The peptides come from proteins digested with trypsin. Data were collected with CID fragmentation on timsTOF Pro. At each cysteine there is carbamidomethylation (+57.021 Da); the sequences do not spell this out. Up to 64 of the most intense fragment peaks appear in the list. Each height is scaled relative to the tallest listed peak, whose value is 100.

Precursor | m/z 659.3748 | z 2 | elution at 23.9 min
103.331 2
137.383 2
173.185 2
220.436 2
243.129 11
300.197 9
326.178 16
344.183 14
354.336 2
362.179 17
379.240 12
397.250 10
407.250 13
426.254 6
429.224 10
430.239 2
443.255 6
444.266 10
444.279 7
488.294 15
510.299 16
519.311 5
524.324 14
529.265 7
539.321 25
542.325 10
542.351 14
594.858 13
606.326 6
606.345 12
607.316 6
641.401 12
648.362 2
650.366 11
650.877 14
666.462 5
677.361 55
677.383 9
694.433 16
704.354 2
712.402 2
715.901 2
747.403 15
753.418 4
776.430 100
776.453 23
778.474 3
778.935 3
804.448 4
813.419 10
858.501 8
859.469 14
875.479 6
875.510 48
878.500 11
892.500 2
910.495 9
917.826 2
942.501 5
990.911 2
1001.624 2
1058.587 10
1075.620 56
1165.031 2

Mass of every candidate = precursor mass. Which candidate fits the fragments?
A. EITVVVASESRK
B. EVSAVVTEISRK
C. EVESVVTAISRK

Choose A, EITVVVASESRK.

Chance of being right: 0.99
Ion assignments: 606.326 y5, 677.361 y6, 776.430 y7, 875.510 y8, 1075.620 y10, 594.858 y11++, 344.183 b3, 443.255 b4, 542.325 b5, 641.401 b6, 1058.587 y10-NH3, 326.178 b3-H2O, 910.495 b9-H2O, 650.366 precursor-H2O++, 650.877 precursor-NH3++, 300.197 internal TVV